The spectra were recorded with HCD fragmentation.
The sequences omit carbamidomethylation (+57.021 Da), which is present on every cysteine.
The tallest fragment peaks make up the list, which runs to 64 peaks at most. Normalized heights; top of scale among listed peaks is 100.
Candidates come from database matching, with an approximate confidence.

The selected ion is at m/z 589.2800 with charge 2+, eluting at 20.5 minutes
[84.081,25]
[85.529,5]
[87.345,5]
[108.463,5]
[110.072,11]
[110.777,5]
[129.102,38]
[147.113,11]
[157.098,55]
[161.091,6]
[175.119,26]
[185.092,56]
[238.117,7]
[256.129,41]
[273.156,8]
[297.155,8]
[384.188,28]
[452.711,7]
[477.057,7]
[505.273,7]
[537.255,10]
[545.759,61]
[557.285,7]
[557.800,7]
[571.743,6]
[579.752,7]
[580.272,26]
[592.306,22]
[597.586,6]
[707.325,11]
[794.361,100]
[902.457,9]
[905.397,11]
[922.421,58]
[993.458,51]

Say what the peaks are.
y1 +R	175.119
y4 +TTQ	505.273
y5 +S	592.306
y6 +D	707.325
y7 +S	794.361
y8 +Q	922.421
y9 +A	993.458
y10 2+ +P	545.759
b2 +SP	185.092
b3 +A	256.129
b4 +Q	384.188
y8-NH3	905.397
y8-H2O 2+	452.711
b3-H2O	238.117
a2	157.098
p-H2O 2+	580.272
internal PAQ	297.155

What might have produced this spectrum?
- SPAQSDSTTQR [secure, 99%]